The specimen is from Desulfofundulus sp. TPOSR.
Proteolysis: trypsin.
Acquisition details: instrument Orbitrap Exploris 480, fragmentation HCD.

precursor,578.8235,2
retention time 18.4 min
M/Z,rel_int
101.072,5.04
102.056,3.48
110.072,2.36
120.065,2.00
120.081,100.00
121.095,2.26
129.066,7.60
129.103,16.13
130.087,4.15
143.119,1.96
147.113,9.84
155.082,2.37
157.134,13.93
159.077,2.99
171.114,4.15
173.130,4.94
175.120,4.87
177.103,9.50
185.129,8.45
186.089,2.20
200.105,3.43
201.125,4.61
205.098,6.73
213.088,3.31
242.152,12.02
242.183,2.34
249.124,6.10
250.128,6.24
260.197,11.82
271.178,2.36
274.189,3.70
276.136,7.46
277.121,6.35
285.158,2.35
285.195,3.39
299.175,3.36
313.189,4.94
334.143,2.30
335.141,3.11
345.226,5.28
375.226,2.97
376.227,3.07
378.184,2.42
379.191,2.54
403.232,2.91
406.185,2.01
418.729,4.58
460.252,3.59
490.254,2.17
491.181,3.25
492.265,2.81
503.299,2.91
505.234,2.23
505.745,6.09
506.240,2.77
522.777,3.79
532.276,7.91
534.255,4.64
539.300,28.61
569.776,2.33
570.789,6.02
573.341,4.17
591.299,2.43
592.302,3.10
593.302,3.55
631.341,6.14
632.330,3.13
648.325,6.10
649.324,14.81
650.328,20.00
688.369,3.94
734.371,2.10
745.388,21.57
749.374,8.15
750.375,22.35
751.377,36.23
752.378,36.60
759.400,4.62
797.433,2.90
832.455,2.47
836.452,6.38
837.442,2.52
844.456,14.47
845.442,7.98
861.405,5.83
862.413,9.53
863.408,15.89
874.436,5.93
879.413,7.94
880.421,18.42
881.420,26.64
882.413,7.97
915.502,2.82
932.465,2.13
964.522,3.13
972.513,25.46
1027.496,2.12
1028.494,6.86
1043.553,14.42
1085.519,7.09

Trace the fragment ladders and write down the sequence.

Charge 2+ and m/z 578.8235 put the neutral mass of the precursor at 1155.632 Da.

y series read C-terminus first; origin at water plus a proton (19.018):
y1 175.120: +156.102 = R
y2 274.189: +99.069 = V
y3 403.232: +129.043 = E
y4 532.276: +129.044 = E
y5 631.341: +99.065 = V
y6 745.388: +114.047 = N
y7 844.456: +99.068 = V
y8 915.502: +71.046 = A
y9 972.513: +57.011 = G
y10 1043.553: +71.040 = A
Subtract the last y ion from the whole peptide (MH+): 113.09 = L/I

b ladder as read from the N-terminus, with a proton (1.007) as the base:
b2 185.129: +184.122 = perhaps A + L/I (order unknown)
b3 242.152: +57.023 = G
b4 313.189: +71.037 = A

So the match is IAGAVNVEEVR, and its mass works out to 1155.625 Da. The mass differences alone cannot distinguish L from I.

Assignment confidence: firm, 99%
Ions assigned: 102.056 = imm. E, 157.134 = a2, 175.120 = y1, 185.129 = b2, 242.152 = b3, 274.189 = y2, 285.195 = a4, 313.189 = b4, 403.232 = y3, 532.276 = y4, 631.341 = y5, 745.388 = y6, 844.456 = y7, 915.502 = y8, 964.522 = b10-H2O, 972.513 = y9, 1043.553 = y10